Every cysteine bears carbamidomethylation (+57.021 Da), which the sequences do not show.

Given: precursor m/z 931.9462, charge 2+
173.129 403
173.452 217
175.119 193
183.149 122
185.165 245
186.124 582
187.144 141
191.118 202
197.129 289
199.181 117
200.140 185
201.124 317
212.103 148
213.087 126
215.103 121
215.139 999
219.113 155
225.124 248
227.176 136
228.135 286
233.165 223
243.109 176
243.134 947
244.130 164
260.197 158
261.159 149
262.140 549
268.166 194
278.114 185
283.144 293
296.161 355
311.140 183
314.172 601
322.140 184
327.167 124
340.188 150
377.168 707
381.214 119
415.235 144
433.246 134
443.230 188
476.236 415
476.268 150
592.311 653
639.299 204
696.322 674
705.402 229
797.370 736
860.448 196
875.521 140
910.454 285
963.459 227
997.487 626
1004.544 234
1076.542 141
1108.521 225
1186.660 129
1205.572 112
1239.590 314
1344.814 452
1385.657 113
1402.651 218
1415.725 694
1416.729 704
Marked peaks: y(2) +DK = 262.140 | y(3) +D = 377.168 | y(4) +V = 476.236 | y(5) +Y = 639.299 | y(6) +G = 696.322 | y(7) +T = 797.370 | y(8) +L = 910.454 | y(9) +S = 997.487 | y(11) +NQ = 1239.590 | y(12) +Y = 1402.651 | b(2) +EL = 243.134 | b(3) +A = 314.172 | y(2)-18 = 244.130 | y(10)-17 = 1108.521 | b(2)-18 = 225.124 | b(3)-18 = 296.161 | b(4)-18 = 443.230 | a(2) = 215.139 | internal SL-28 = 173.129 | internal AF-28 = 191.118 | internal SL = 201.124 | internal VD = 215.103 | internal AF = 219.113 | internal NQ = 243.109 | internal YN = 278.114 | internal FY-28 = 283.144 | internal FY = 311.140 | internal TGY = 322.140
Candidate peptides:
#1 ELAFYNQSLTGYVDDK [high, 99%]
Mods: none
Chemical formula: C84H123N19O29
Mass error: +2.4 ppm
Share of listed intensity explained: 56%
Backbone bonds with an ion: 12 of 15
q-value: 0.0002
Species: Fusobacterium nucleatum
Observed mass: 1861.878 Da
Looks chimeric with: FLGKPLELGVSEDMIGR, charge 2, m/z 931.00; its peaks: y(1) = 175.119 | b(2) = 261.159 | y(4) = 476.268 | y(9) = 963.459 | y(10) = 1076.542 | y(13) = 1415.725

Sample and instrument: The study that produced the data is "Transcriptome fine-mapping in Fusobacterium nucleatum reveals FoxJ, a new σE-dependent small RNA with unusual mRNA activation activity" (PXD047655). Derived from Fusobacterium nucleatum subsp. nucleatum ATCC 23726. Conditions of this sample: strain: ATCC 23726; material: cells; genome: NZ_CP028109.1. Cleaved with trypsin. Which instrument and fragmentation? Orbitrap Fusion and HCD.